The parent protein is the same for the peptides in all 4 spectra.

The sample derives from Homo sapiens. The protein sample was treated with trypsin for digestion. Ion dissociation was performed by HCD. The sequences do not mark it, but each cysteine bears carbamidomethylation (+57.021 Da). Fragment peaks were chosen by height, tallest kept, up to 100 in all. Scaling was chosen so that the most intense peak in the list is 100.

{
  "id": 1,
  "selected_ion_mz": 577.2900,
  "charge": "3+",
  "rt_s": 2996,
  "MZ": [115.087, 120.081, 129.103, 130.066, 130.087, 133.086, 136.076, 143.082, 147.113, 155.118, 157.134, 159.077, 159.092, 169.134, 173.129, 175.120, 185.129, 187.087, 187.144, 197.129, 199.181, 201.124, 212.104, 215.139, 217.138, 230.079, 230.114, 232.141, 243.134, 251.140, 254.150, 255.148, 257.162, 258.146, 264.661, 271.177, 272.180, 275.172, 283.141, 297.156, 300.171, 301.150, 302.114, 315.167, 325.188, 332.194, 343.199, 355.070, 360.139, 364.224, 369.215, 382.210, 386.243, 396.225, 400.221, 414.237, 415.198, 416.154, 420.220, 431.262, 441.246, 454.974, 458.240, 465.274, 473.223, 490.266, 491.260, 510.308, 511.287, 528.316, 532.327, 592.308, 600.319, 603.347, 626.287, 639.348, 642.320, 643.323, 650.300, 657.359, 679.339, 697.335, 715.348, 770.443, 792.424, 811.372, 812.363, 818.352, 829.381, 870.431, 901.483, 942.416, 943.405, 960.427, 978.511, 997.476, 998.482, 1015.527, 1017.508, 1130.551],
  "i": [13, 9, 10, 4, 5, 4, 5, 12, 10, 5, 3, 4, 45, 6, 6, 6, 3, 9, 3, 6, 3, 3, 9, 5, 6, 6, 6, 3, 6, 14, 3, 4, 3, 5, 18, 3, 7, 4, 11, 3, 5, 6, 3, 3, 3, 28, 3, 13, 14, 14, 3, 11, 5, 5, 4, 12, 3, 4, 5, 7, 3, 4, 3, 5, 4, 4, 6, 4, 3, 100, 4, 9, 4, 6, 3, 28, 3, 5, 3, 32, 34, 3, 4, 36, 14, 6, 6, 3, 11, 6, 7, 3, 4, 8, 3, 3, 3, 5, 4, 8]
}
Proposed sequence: AASALWN[Deamidated]NMLEPVGQK [confident, 98%]
Labelled peaks: 147.113 (y1); 275.172 (y2); 332.194 (y3); 431.262 (y4); 528.316 (y5); 264.661 (y5²⁺); 657.359 (y6); 770.443 (y7); 901.483 (y8); 1015.527 (y9); 1130.551 (y10); 143.082 (b2); 230.114 (b3); 301.150 (b4); 414.237 (b5); 600.319 (b6); 715.348 (b7); 829.381 (b8); 960.427 (b9); 129.103 (y1-H2O); 130.087 (y1-NH3); 257.162 (y2-H2O); 258.146 (y2-NH3); 315.167 (y3-NH3); 511.287 (y5-NH3); 639.348 (y6-H2O); 212.104 (b3-H2O); 283.141 (b4-H2O); 396.225 (b5-H2O); 697.335 (b7-H2O); 811.372 (b8-H2O); 812.363 (b8-NH3); 942.416 (b9-H2O); 943.405 (b9-NH3); 115.087 (a2); 386.243 (a5); 157.134 (AL-CO internal); 159.077 (AS internal); 169.134 (PV-CO internal); 185.129 (AL internal); 197.129 (PV internal); 215.139 (LE-CO internal); 230.079 (N[Deamidated]N internal); 243.134 (LE internal); 254.150 (PVG internal); 300.171 (LW internal); 302.114 (WN[Deamidated] internal); 343.199 (ASAL internal); 382.210 (PVGQ internal); 415.198 (LWN[Deamidated] internal); 458.240 (SALW internal); 159.092 (immonium W)

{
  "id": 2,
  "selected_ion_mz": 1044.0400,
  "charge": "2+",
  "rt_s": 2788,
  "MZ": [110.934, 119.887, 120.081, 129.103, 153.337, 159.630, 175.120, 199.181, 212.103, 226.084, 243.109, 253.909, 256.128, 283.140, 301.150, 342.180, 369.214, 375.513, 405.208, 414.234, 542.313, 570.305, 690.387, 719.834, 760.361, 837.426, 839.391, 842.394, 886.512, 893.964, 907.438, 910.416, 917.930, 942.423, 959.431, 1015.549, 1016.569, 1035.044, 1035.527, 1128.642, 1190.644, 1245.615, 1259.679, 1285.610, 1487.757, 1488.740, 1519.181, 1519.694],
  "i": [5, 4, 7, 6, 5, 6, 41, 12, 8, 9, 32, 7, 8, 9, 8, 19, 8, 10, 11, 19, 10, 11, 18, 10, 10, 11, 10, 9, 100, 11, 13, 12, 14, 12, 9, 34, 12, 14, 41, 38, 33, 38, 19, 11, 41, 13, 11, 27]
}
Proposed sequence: AASALWNNMLEPVGQKTTR [confident, 99%]
Labelled peaks: 175.120 (y1); 690.387 (y6); 886.512 (y8); 1015.549 (y9); 1128.642 (y10); 1259.679 (y11); 1487.757 (y13); 837.426 (y14²⁺); 893.964 (y15²⁺); 301.150 (b4); 414.234 (b5); 959.431 (b9); 212.103 (b3-H2O); 283.140 (b4-H2O); 942.423 (b9-NH3); 1035.044 (p-H2O²⁺); 1035.527 (p-NH3²⁺)

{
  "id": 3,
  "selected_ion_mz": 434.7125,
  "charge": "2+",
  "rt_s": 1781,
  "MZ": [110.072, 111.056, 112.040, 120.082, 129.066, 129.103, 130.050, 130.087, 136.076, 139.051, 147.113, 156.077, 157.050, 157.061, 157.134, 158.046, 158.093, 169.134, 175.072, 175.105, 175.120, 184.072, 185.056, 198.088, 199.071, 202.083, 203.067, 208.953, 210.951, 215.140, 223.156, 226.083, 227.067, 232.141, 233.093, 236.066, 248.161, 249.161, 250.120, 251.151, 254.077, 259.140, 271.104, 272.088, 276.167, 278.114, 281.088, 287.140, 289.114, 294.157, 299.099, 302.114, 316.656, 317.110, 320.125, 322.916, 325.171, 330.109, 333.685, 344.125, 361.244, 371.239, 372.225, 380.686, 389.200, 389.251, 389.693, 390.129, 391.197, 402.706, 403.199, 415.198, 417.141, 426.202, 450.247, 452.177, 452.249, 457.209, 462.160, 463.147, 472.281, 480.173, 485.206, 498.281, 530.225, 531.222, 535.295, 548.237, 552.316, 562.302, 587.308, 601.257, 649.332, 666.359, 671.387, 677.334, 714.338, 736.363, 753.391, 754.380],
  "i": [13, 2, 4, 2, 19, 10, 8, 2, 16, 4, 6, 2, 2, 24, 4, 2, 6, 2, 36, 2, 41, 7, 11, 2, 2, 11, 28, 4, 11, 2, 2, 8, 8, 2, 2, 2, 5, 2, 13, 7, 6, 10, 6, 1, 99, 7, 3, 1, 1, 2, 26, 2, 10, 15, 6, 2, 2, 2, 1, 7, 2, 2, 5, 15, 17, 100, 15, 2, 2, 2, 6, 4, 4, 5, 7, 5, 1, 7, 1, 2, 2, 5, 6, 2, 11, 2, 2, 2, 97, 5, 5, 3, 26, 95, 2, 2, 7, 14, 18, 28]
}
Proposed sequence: N[Deamidated]SNYLTR [confident, 99%]
Labelled peaks: 175.120 (y1); 276.167 (y2); 389.251 (y3); 552.316 (y4); 666.359 (y5); 333.685 (y5²⁺); 753.391 (y6); 203.067 (b2); 317.110 (b3); 480.173 (b4); 158.093 (y1-NH3); 259.140 (y2-NH3); 371.239 (y3-H2O); 372.225 (y3-NH3); 535.295 (y4-NH3); 649.332 (y5-NH3); 325.171 (y5-NH3²⁺); 736.363 (y6-NH3); 185.056 (b2-H2O); 299.099 (b3-H2O); 462.160 (b4-H2O); 463.147 (b4-NH3); 175.072 (a2); 289.114 (a3); 452.177 (a4); 426.202 (p-NH3²⁺); 184.072 (SN-H2O internal); 202.083 (SN internal); 215.140 (LT internal); 250.120 (NY-CO internal); 278.114 (NY internal); 391.197 (NYL internal); 136.076 (immonium Y)

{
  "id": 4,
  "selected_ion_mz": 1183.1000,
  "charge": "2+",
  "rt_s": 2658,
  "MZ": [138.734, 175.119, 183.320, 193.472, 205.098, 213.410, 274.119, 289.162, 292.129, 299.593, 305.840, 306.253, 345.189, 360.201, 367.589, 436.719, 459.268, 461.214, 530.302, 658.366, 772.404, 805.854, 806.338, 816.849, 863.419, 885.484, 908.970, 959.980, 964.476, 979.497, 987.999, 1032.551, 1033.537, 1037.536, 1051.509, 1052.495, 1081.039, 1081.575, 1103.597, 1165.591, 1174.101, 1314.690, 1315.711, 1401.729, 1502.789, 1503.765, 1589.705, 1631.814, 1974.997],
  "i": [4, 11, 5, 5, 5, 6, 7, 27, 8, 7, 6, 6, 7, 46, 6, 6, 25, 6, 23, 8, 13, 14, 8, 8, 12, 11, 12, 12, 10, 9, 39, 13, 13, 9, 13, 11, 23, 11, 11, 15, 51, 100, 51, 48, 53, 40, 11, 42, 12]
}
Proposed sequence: GFSVGTGKETSPNAFLNQAVAGGR [confident, 99%]
Labelled peaks: 175.119 (y1); 289.162 (y3); 360.201 (y4); 459.268 (y5); 530.302 (y6); 658.366 (y7); 772.404 (y8); 885.484 (y9); 1032.551 (y10); 1103.597 (y11); 1314.690 (y13); 1401.729 (y14); 1502.789 (y15); 1631.814 (y16); 908.970 (y18²⁺); 1974.997 (y20); 987.999 (y20²⁺); 1037.536 (y21²⁺); 1081.039 (y22²⁺); 205.098 (b2); 292.129 (b3); 863.419 (b9); 964.476 (b10); 1051.509 (b11); 979.497 (y20-NH3²⁺); 274.119 (b3-H2O); 1174.101 (p-H2O²⁺)

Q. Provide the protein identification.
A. Phospholipase B1, membrane-associated (PLB1, Q6P1J6).

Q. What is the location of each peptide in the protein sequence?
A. NSNYLTR (346-352), GFSVGTGKETSPNAFLNQAVAGGR (453-476), AASALWNNMLEPVGQK (664-679), AASALWNNMLEPVGQKTTR (664-682).

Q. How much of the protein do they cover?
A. Coverage 3% (50/1458 residues).